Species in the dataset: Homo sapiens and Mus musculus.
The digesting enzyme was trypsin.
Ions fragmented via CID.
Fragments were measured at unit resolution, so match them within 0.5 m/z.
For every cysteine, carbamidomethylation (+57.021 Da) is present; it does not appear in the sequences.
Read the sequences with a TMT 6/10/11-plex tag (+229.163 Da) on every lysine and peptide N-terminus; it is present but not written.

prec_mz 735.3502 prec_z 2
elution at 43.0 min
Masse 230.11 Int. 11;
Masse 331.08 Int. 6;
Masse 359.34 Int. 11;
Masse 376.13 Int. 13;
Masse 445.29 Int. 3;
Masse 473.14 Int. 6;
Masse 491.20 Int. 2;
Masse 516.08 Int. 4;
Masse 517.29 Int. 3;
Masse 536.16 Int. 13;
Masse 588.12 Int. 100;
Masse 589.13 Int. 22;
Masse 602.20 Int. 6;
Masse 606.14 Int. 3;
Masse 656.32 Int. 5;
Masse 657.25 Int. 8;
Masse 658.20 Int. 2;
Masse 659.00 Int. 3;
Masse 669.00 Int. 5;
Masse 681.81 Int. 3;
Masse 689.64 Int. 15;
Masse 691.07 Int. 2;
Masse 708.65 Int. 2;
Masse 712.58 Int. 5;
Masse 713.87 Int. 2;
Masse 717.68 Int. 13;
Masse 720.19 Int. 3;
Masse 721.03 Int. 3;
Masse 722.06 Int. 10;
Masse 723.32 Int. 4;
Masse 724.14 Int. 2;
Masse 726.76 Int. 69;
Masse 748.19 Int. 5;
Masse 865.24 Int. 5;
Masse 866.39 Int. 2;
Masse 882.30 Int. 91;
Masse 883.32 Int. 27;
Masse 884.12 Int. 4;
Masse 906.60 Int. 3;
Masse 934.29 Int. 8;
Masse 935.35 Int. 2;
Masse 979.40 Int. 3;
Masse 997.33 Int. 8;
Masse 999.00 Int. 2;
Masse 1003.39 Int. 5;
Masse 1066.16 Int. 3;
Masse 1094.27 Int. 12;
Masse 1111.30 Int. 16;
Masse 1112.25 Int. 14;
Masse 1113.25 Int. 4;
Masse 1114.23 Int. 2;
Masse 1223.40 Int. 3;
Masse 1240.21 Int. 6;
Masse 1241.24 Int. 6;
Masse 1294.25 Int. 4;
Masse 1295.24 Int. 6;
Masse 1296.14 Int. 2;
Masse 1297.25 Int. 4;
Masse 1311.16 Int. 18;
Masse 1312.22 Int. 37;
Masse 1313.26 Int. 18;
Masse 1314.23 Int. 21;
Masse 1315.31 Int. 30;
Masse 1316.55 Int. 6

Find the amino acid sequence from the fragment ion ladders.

The uncharged mass of the precursor at m/z 735.3502 (2+) is 1468.686 Da.

y ladder, starting at 19.018 for water plus a proton, read from the C-terminus:
y1 376.13: +357.11 = K(+229.16)
y2 536.16: +160.03 = C(+57.02)
y3 722.06: +185.90 = W
y4 882.30: +160.24 = C(+57.02)
y5 997.33: +115.03 = D
y6 1111.30: +113.97 = N
From the final y ion to the full peptide (MH+): 358.39 = E with the terminal +229.16

b ions: N-terminus first, starting mass one proton (1.007):
b2 473.14: +472.13 = a gap that may be D + Q, or E + N, or G + W, or R + S, after taking off the terminal +229.16 (this step gives no order)
b3 588.12: +114.98 = D
b4 748.19: +160.07 = C(+57.02)
b5 934.29: +186.10 = W
b6 1094.27: +159.98 = C(+57.02)
MH+ minus water minus the last b ion: 357.41 = K(+229.16)

Peptide: ENDCWCK | calculated mass: 1468.684 Da.

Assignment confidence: 0.99
Assignments: 376.13 (y_1) | 536.16 (y_2) | 722.06 (y_3) | 882.30 (y_4) | 997.33 (y_5) | 1111.30 (y_6) | 473.14 (b_2) | 588.12 (b_3) | 748.19 (b_4) | 934.29 (b_5) | 1094.27 (b_6) | 865.24 (y_4-NH3) | 979.40 (y_5-H2O) | 331.08 (a_1) | 720.19 (a_4) | 589.13 (b_3 M+1) | 866.39 (y_4-NH3 M+1) | 883.32 (y_4 M+1) | 935.35 (b_5 M+1) | 1112.25 (y_6 M+1)